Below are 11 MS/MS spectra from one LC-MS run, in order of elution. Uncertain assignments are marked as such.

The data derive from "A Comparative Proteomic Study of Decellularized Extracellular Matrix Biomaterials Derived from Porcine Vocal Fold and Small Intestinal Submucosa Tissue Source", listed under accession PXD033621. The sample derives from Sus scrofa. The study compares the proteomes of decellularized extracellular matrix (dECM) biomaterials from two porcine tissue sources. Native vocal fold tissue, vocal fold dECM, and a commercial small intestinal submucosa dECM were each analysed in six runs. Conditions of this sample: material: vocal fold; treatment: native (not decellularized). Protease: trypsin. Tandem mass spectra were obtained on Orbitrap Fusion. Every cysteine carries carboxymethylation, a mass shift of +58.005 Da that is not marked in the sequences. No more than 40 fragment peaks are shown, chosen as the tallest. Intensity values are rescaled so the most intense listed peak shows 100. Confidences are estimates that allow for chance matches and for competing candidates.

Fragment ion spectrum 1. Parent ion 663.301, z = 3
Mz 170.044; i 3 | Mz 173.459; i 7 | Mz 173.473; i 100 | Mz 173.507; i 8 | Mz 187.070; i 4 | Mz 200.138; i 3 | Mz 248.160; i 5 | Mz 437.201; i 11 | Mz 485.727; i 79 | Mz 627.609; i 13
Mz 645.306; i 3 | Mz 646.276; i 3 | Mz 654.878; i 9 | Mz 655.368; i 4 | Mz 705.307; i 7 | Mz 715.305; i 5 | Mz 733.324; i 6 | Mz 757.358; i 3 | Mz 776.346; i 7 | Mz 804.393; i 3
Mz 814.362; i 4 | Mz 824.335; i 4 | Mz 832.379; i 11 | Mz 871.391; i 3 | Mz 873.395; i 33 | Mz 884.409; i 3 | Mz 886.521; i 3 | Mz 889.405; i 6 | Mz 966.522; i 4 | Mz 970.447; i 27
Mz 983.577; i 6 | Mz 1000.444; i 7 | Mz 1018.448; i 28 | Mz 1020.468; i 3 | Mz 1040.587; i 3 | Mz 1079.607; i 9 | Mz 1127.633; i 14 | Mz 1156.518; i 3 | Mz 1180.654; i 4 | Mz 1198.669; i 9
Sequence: KDSEWSVGEPPAGEEQDK (90%)
Order not shown by the fragments: K1-W5, S6-V7, G13-K18
Fragment assignments: 485.727 y9++, 873.395 y8, 1018.448 b9, 970.447 y9, 832.379 b7, 437.201 y8++, 705.307 y6, 776.346 y7, 1000.444 b9-H2O, 889.405 b8, 715.305 b6-H2O, 187.070 int GE, 871.391 b8-H2O, 1156.518 y11, 804.393 a7, 646.276 b5

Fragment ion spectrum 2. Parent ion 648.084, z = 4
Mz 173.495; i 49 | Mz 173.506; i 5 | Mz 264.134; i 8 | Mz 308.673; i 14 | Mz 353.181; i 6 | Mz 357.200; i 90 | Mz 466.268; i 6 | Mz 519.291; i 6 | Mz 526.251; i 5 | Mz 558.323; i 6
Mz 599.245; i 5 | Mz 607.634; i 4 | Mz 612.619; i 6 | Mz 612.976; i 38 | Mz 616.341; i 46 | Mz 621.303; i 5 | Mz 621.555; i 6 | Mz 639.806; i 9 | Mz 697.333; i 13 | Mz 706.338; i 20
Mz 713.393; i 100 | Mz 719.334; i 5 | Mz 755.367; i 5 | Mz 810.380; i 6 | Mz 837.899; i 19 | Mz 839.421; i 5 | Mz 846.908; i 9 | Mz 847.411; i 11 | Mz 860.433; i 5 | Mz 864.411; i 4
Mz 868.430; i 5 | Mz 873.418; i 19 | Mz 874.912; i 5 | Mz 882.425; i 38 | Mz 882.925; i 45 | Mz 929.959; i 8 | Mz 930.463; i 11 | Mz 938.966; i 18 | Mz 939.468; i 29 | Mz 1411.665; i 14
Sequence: KPGTAPAKDEEEASPPSALPPGLSSR (60%)
Fragment assignments: 713.393 y7, 357.200 y7++, 616.341 y6, 882.925 b18++ isotope, 882.425 b18++, 939.468 b19++ isotope, 706.338 b14++, 873.418 b18-H2O++, 837.899 b17-H2O++, 938.966 b19++, 1411.665 b14, 308.673 y6++, 697.333 b14-H2O++, 847.411 b17++ isotope, 930.463 b19-NH3++, 846.908 b17++, 929.959 b19-H2O++, 466.268 int PPSAL, 353.181 int ASPP, 519.291 y5

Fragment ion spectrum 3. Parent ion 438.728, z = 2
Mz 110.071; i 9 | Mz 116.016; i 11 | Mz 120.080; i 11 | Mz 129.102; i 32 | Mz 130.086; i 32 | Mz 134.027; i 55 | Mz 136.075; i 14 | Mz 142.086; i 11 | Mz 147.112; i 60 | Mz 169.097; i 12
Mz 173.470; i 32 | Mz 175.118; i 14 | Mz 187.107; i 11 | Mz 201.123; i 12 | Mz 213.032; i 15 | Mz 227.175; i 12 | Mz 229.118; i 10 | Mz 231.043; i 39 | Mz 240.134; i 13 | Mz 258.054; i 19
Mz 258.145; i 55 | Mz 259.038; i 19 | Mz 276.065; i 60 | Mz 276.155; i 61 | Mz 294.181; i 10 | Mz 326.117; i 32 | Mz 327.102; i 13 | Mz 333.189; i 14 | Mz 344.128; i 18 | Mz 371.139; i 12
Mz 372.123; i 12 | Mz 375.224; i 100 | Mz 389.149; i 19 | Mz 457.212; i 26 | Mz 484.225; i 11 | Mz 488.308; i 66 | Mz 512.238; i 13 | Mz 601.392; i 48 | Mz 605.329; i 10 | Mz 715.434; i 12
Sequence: CNLLVEK (99%)
Order not shown by the fragments: none
Fragment assignments: 375.224 y3, 488.308 y4, 276.155 y2, 276.065 b2, 147.112 y1, 134.027 a1, 258.145 y2-H2O, 601.392 y5, 130.086 y1-NH3, 129.102 y1-H2O, 258.054 b2-H2O, 259.038 b2-NH3, 389.149 b3, 201.123 int VE-CO, 227.175 int LL, 715.434 y6, 372.123 b3-NH3, 371.139 b3-H2O, 484.225 b4-H2O, 229.118 int VE

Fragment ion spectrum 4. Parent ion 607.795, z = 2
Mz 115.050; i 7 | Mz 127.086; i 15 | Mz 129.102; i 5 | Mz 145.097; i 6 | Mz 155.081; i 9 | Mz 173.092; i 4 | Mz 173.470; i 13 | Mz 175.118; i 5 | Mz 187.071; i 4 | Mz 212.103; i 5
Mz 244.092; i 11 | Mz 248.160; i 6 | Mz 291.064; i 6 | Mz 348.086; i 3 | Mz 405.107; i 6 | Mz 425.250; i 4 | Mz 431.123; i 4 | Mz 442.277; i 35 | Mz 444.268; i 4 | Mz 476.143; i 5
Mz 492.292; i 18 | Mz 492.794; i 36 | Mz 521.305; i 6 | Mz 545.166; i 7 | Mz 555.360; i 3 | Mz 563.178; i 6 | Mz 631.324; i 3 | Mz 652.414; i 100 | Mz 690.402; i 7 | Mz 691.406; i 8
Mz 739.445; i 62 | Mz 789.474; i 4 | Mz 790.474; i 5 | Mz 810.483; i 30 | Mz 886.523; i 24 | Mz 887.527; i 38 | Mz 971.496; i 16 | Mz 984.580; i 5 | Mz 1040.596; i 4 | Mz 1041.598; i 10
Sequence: GGECASPLPGLR (99%)
Order not shown by the fragments: P9-L11
Fragment assignments: 652.414 y6, 739.445 y7, 442.277 y4, 810.483 y8, 971.496 y9, 127.086 int PG-CO, 244.092 b3, 155.081 int PG, 545.166 b6-H2O, 115.050 b2, 563.178 b6, 405.107 b4, 291.064 int EC, 175.118 y1, 476.143 b5, 187.071 int GE, 425.250 y4-NH3, 555.360 y5, 348.086 int GEC

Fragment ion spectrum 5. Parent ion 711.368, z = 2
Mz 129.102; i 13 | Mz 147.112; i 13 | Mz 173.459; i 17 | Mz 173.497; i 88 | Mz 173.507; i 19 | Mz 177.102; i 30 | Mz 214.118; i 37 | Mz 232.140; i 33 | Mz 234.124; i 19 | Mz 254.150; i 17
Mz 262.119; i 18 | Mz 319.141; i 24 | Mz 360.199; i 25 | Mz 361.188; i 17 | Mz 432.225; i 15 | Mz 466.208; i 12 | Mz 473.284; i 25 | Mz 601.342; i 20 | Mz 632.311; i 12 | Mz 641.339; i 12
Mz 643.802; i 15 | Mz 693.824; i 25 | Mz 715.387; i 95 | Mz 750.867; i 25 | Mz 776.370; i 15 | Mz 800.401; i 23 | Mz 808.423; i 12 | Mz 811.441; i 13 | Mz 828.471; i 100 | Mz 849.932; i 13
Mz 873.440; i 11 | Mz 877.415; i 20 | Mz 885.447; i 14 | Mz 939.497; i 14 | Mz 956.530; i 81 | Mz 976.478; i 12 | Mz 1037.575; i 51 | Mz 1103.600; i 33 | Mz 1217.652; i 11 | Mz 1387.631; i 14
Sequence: GFNFQLNQLQGR (99%)
Order not shown by the fragments: G1-F2, G11-R12
Fragment assignments: 828.471 y7, 715.387 y6, 956.530 y8, 1103.600 y9, 232.140 y2, 177.102 a2, 473.284 y4, 360.199 y3, 319.141 b3, 601.342 y5, 234.124 int FN-CO, 262.119 int FN, 939.497 y8-NH3, 811.441 y7-NH3, 466.208 b4, 1217.652 y10

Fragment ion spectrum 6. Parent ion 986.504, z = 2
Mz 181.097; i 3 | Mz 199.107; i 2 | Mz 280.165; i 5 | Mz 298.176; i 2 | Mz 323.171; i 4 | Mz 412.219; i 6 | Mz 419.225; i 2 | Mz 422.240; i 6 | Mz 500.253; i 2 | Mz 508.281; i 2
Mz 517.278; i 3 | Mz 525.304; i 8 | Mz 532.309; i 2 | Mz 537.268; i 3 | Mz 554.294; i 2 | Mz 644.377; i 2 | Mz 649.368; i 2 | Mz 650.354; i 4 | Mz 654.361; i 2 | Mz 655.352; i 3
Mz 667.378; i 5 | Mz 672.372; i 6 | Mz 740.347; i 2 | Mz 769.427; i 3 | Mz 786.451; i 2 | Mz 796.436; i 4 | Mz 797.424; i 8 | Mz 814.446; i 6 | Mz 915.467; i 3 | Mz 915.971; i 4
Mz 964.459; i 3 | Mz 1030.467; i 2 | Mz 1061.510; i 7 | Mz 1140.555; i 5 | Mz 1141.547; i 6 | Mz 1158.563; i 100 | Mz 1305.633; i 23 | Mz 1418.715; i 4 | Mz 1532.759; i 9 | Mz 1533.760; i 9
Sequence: AAPTVNLFPPSSEELGTNK (99%)
Order not shown by the fragments: P3-V5, S11-E14, G16-K19
Fragment assignments: 1158.563 y11, 1305.633 y12, 1533.760 y14 isotope, 1532.759 y14, 525.304 int PTVNL, 797.424 b8-NH3, 1061.510 y10, 412.219 int PTVN, 814.446 b8, 422.240 b5-H2O, 1141.547 y11-NH3, 672.372 int PTVNLF, 667.378 b7, 1140.555 y11-H2O, 280.165 int PTV-H2O, 796.436 b8-H2O, 1418.715 y13, 650.354 b7-NH3, 915.971 y17++ isotope, 323.171 b4-H2O, 537.268 b6-NH3, 915.467 y17++, 181.097 int PT-H2O, 964.459 y9, 419.225 y4, 649.368 b7-H2O, 786.451 a8, 298.176 int PTV, 199.107 int PT, 554.294 b6, 532.309 y5

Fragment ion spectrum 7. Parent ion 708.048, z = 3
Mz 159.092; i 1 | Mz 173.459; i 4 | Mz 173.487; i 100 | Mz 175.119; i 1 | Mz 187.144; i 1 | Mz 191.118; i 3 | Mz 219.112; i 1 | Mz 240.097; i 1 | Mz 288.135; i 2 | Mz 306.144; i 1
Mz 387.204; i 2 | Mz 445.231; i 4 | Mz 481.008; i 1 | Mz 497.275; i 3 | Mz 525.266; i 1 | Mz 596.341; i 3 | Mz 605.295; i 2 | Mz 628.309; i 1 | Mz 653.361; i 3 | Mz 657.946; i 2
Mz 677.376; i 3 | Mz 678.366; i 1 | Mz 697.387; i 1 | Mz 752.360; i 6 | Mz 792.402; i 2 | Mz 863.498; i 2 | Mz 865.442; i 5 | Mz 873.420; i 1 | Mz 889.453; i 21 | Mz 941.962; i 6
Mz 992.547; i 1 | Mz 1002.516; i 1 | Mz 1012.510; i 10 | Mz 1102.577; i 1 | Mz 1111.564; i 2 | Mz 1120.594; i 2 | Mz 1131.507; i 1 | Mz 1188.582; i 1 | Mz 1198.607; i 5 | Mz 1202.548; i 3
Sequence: SPAVAAVGPIEQLPDFNQIR (99%)
Order not shown by the fragments: S1-A6, P9-I10, F16-I19
Fragment assignments: 889.453 y7, 445.231 y7++, 677.376 y5, 653.361 b8, 497.275 b6, 596.341 b7, 792.402 y6, 863.498 b10, 1120.594 b12, 175.119 y1, 1102.577 b12-H2O, 992.547 b11

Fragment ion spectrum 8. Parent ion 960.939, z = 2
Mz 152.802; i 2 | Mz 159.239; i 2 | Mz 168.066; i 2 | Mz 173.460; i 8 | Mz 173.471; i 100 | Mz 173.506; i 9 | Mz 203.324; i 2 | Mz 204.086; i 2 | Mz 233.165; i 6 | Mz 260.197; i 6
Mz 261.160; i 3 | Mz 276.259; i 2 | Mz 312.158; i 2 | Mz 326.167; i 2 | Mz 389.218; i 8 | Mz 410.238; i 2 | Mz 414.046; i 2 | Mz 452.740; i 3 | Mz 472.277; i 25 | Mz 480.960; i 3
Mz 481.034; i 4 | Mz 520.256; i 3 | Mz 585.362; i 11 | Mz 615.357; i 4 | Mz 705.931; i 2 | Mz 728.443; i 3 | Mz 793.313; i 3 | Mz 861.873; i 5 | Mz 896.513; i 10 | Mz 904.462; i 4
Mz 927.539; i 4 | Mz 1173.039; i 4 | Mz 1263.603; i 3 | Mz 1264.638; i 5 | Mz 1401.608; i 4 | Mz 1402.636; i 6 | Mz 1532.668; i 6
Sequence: FLQMCNDDPDVLPDLK (90%)
Order not shown by the fragments: F1-L2, C5-D8, P9-V11, P13-D14, L15-K16
Fragment assignments: 472.277 y4, 585.362 y5, 896.513 y8, 389.218 b3, 1532.668 y13, 233.165 a2, 260.197 y2, 1401.608 y12, 520.256 b4, 261.160 b2, 312.158 int PDV

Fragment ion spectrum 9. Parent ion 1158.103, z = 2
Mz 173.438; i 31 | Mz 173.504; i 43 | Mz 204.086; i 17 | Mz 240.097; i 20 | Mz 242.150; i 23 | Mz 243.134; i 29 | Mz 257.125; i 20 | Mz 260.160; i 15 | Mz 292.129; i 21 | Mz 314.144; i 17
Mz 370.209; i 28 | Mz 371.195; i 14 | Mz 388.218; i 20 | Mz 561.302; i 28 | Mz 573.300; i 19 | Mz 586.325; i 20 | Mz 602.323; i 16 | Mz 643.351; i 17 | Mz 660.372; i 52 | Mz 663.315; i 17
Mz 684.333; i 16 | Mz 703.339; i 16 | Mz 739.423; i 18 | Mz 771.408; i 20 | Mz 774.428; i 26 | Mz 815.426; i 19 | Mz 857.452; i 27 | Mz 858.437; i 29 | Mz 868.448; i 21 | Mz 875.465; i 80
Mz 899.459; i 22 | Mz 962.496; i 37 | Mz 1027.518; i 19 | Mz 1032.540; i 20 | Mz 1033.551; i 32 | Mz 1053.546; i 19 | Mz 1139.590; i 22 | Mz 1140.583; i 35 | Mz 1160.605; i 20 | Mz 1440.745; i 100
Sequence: VIYQGVNTPGQPVFLEGQQQL (90%)
Order not shown by the fragments: V1-G5, N7-T8, P9-V13, L15-E16, G17-Q18, Q20-L21
Fragment assignments: 1440.745 y13, 875.465 b8, 660.372 b6, 962.496 y8, 1140.583 b11-NH3, 243.134 y2-NH3, 858.437 b8-NH3, 370.209 y3-H2O, 561.302 b5, 857.452 b8-H2O, 242.150 y2-H2O, 1139.590 b11-H2O, 292.129 int YQ, 388.218 y3, 257.125 int QQ, 586.325 int PVFLE, 815.426 y7, 573.300 y5, 314.144 int GQQ, 643.351 b6-NH3, 684.333 y6-H2O, 260.160 y2, 371.195 y3-NH3

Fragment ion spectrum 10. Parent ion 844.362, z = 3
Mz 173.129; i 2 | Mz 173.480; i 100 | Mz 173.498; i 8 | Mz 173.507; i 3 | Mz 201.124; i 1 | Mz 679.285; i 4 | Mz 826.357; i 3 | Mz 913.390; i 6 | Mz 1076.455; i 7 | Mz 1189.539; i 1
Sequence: SLDDSCSQLTSFLYSFCQQSR (90%)
Order not shown by the fragments: S1-L2, D3-F12, C17-R21
Fragment assignments: 1076.455 y8, 913.390 y7, 679.285 y5, 826.357 y6, 173.129 a2, 1189.539 y9, 201.124 b2

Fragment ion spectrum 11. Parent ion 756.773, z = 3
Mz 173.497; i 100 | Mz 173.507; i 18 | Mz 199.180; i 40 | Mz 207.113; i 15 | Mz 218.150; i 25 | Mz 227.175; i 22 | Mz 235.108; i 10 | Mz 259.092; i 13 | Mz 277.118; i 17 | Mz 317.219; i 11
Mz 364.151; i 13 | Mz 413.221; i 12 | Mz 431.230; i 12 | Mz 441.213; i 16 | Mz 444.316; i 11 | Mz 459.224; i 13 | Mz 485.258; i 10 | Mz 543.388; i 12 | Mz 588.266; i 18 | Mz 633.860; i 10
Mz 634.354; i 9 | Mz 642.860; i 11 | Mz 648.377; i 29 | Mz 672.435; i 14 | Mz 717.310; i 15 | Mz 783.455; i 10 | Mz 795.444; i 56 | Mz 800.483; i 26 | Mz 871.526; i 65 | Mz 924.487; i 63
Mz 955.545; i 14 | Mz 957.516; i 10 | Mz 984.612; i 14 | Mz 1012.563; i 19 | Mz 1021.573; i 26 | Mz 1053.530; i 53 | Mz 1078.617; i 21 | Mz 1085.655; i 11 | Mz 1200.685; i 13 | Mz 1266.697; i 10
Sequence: ILEELKTQLDTLAQEVALLK (99%)
Order not shown by the fragments: L5-Q8, A17-K20
Fragment assignments: 871.526 y8, 199.180 a2, 648.377 y12-H2O++, 800.483 y7, 1021.573 y18++, 227.175 b2, 1012.563 y18-H2O++, 984.612 y9, 672.435 y6, 955.545 b8, 259.092 int EE, 1200.685 y11, 543.388 y5, 444.316 y4, 642.860 b11++, 1085.655 y10, 783.455 y7-NH3, 1266.697 b11-H2O, 633.860 b11-H2O++, 485.258 b4